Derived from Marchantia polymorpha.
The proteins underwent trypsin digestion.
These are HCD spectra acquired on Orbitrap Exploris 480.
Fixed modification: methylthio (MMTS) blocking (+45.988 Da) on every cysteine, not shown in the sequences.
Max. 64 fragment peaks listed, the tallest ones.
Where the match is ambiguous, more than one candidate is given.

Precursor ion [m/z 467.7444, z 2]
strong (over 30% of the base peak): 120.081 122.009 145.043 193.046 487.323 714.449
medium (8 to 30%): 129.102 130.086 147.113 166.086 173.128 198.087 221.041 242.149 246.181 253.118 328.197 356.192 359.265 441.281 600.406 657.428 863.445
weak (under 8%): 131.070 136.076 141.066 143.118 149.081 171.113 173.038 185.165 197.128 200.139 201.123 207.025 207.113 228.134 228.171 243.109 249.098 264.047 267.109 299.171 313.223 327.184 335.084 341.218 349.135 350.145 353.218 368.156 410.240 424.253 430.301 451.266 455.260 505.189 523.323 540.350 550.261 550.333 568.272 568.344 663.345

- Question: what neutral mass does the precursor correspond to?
  Taking the proton mass 1.00728 off the m/z and then multiplying by 2 gives 933.474 Da.

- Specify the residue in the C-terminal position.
  Residue: lysine (K).

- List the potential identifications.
  ACGGIGALVK
Confidence: firm
Next best: none

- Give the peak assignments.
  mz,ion
129.10,y1-H2O
130.09,y1-NH3
143.12,internal GI-CO
147.11,y1
171.11,internal GI
193.05,a2
207.03,internal CG
221.04,b2
228.13,internal GGI
228.17,y2-H2O
242.15,internal IGA
246.18,y2
264.05,internal CGG
299.17,internal GIGA
335.08,b4
341.22,internal GALV
359.27,y3
430.30,y4
487.32,y5
505.19,b6
600.41,y6
657.43,y7
714.45,y8
863.45,y9

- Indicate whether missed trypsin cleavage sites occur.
  Missed sites: 0.

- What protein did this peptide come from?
  carbonic anhydrase (AXG93_2018s1610, A0A176WDK8), residues 152 to 161; it is shared, with other genes numbering 2.

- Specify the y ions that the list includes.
  y1, y2, y3, y4, y5, y6, y7, y8 and y9.